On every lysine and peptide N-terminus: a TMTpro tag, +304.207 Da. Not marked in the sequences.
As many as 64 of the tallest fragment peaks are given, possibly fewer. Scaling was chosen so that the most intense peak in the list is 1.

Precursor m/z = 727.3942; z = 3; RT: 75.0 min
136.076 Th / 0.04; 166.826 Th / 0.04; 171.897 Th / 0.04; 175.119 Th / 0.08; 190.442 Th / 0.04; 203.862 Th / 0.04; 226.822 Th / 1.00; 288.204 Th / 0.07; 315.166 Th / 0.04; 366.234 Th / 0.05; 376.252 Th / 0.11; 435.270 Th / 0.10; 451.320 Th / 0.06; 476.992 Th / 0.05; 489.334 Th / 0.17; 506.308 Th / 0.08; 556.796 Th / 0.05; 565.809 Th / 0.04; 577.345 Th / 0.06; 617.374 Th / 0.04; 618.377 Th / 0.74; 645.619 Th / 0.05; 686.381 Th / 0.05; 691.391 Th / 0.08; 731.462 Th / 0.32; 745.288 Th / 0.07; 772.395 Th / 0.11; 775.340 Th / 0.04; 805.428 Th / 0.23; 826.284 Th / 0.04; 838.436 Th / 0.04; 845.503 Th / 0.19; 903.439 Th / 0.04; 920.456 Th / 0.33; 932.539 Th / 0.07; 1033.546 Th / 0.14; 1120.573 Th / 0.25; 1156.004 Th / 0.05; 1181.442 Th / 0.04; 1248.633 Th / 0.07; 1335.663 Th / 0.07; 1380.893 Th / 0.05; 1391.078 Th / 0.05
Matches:
* ALEINSQSLDNNAAFIR: 0.99
Modifications: only the fixed ones
Calculated monoisotopic mass: 2179.1558 Da
Matched intensity: 61%
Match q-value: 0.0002
Neutral mass: 2179.161 Da
Fragment matches:
136.076 Th / 0.04 = unknown; 166.826 Th / 0.04 = unknown; 171.897 Th / 0.04 = unknown; 175.119 Th / 0.08 = y1+; 190.442 Th / 0.04 = unknown; 203.862 Th / 0.04 = unknown; 226.822 Th / 1.00 = unknown; 288.204 Th / 0.07 = y2+; 315.166 Th / 0.04 = internal INS; 366.234 Th / 0.05 = unknown; 376.252 Th / 0.11 = b1+; 435.270 Th / 0.10 = y3+; 451.320 Th / 0.06 = unknown; 476.992 Th / 0.05 = unknown; 489.334 Th / 0.17 = b2+; 506.308 Th / 0.08 = y4+; 556.796 Th / 0.05 = unknown; 565.809 Th / 0.04 = unknown; 577.345 Th / 0.06 = y5+; 617.374 Th / 0.04 = unknown; 618.377 Th / 0.74 = b3+; 645.619 Th / 0.05 = unknown; 686.381 Th / 0.05 = unknown; 691.391 Th / 0.08 = y6+; 731.462 Th / 0.32 = b4+; 745.288 Th / 0.07 = unknown; 772.395 Th / 0.11 = unknown; 775.340 Th / 0.04 = unknown; 805.428 Th / 0.23 = y7+; 826.284 Th / 0.04 = unknown; 838.436 Th / 0.04 = unknown; 845.503 Th / 0.19 = b5+; 903.439 Th / 0.04 = y8-NH3+; 920.456 Th / 0.33 = y8+; 932.539 Th / 0.07 = b6+; 1033.546 Th / 0.14 = y9+; 1120.573 Th / 0.25 = y10+; 1156.004 Th / 0.05 = unknown; 1181.442 Th / 0.04 = unknown; 1248.633 Th / 0.07 = y11+; 1335.663 Th / 0.07 = y12+; 1380.893 Th / 0.05 = unknown; 1391.078 Th / 0.05 = unknown

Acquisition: The proteins were cleaved with trypsin. Data acquired on Orbitrap Fusion Lumos.